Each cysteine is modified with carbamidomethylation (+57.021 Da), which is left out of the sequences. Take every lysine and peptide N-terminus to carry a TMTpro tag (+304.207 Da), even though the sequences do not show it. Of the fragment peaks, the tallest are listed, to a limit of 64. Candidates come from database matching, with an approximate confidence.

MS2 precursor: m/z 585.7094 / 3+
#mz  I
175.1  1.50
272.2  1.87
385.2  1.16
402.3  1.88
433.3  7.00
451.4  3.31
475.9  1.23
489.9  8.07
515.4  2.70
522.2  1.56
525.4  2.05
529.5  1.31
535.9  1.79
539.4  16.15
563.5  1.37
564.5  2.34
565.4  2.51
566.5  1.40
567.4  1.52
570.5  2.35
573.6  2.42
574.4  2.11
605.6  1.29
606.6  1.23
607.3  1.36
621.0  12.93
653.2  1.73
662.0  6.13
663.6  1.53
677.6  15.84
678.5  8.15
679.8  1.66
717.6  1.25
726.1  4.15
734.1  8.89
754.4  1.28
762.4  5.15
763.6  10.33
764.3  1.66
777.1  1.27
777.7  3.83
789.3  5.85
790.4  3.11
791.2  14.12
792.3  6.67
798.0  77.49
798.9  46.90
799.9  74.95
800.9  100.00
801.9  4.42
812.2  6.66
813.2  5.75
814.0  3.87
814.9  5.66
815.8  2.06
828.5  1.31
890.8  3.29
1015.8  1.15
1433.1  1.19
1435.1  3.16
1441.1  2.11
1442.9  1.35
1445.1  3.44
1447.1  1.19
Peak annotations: 515.4 [y4], 777.7 [y6 +VY], 890.8 [y7 +L], 662.0 [y8++ +K], 489.9 [b3++ +QKL], 539.4 [b4++ +V], 621.0 [b5++ +Y], 677.6 [b6++ +I], 734.1 [b7++ +L], 791.2 [b8++ +N]
Candidates, best first:
  QKLVYILNR | 0.99
Modified residues: only the fixed ones; Chemical formula: C69[13C]14H141N17[15N]4O19; Calculated mass: 1754.1064 Da; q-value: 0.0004; Source protein: Splicing factor 3B subunit 3 (SF3B3, Q15393); Organism: Homo sapiens; Residues the ladder does not order: none

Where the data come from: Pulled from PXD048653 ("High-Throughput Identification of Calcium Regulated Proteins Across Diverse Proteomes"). The specimen is from Homo sapiens. Sample conditions: strain: HEK293T; material: cell lysate, soluble fraction after heating; treatment: thermal gradient 42-62 °C (PISA). The proteins had been digested by trypsin. Note that the data were acquired on Orbitrap Eclipse with CID fragmentation. MS2 resolution: low (0.5 m/z tolerance).